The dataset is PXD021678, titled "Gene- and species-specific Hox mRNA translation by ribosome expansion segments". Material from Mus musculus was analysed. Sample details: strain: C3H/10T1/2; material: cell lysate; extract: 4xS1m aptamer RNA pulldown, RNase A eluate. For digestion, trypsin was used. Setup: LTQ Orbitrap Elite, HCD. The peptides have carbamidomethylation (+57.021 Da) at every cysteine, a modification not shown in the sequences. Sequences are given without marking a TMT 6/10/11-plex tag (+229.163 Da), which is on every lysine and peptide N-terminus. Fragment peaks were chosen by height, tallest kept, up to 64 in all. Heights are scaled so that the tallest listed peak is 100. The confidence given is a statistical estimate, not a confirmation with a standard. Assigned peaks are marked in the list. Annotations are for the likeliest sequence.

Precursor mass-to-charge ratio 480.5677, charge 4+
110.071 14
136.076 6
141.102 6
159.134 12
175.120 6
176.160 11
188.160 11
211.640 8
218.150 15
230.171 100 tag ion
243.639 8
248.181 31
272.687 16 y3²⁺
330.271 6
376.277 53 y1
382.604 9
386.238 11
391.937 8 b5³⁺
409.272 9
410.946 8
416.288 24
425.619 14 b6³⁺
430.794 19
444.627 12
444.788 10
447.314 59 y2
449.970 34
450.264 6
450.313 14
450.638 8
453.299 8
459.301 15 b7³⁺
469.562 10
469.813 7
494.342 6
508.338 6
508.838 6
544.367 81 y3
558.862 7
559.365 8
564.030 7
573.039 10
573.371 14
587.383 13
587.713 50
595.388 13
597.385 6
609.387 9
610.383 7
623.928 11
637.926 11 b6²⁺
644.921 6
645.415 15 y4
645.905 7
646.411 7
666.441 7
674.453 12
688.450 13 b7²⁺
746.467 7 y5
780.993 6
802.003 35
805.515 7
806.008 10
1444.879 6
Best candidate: GKKATTTPAK
Probability correct: 99%
Calculated mass: 1918.2387 Da
Explained intensity: 40%
Backbone bonds with an ion: 5 of 9
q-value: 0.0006
Stretches of unproven order: G1-T5